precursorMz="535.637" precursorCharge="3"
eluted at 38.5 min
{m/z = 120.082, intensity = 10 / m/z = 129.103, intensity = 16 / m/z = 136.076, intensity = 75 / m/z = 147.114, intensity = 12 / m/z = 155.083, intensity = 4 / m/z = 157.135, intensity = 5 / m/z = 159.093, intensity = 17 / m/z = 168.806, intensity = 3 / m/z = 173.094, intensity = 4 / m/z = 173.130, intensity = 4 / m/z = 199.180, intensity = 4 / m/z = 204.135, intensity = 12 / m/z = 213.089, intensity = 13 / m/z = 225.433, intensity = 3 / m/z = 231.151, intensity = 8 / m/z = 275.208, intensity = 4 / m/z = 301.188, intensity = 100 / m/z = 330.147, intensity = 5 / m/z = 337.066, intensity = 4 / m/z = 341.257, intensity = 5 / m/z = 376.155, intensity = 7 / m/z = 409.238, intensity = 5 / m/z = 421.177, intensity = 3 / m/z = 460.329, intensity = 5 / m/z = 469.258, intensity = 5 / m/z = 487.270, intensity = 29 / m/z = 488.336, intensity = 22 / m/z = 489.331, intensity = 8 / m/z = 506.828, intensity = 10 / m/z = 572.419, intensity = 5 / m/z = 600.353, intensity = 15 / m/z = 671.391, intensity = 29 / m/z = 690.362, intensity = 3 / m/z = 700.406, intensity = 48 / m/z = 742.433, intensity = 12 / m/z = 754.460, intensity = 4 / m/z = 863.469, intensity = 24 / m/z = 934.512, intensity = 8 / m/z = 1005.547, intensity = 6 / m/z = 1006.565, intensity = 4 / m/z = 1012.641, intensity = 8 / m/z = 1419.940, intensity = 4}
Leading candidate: KVLFPDYAALWPGK (0.99)
Theoretical neutral mass: 1603.8762 Da; Bond coverage: 9 of 13; Source protein: Alpha-1,4 glucan phosphorylase (C3Y92_18205, A0A4P6HP61); Location: 451-464
Annotation: 301.188 (y3+), 136.076 (imm Y), 700.406 (b6+), 671.391 (y6+), 487.270 (y4+), 863.469 (b7+), 159.093 (imm W), 129.103 (y1-H2O+), 600.353 (y5+), 213.089 (internal PD), 204.135 (y2+), 147.114 (y1+), 742.433 (y7+), 120.082 (imm F), 934.512 (b8+), 376.155 (internal PDY), 1005.547 (b9+), 341.257 (b3+), 469.258 (y4-H2O+), 155.083 (internal PG), 421.177 (internal DYAA)

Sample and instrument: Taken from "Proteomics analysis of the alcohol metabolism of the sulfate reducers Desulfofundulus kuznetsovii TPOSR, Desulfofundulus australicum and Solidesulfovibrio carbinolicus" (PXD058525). The proteins had been digested by trypsin. Note that the data were acquired on Orbitrap Exploris 480 with HCD fragmentation.